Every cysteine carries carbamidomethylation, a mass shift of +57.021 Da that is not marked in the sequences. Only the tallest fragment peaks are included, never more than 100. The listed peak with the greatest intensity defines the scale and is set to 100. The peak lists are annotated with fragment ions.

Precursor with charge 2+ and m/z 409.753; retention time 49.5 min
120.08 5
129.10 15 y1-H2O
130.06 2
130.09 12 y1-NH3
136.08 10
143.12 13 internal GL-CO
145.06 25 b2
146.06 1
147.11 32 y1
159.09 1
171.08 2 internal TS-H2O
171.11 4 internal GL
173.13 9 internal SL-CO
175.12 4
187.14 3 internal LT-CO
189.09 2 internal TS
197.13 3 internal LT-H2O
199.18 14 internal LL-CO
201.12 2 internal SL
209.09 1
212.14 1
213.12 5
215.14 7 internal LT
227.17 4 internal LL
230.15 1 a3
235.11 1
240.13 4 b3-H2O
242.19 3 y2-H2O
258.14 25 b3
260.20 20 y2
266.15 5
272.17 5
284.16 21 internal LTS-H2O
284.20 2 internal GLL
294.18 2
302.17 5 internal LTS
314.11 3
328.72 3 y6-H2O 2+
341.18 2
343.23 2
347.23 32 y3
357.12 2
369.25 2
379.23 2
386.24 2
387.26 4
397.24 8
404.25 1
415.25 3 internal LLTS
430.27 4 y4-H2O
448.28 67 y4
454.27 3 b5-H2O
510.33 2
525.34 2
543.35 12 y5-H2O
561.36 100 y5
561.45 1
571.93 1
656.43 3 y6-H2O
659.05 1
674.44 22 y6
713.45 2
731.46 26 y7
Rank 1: SGLLTSLK (near certain, 99%)
Protein match: Apolipoprotein B-100 (APOB, P04114); Residues: 4064-4071; Protein's organism: Homo sapiens; Order taken from the database: none

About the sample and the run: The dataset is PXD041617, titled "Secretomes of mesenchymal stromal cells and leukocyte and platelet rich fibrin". The origin of the sample is Homo sapiens. Recorded for this sample: material: L-PRF conditioned medium; extract: conditioned medium, 3 kDa ultrafiltration. Enzymatic digestion was performed using trypsin. Setup: LTQ Orbitrap Elite, HCD.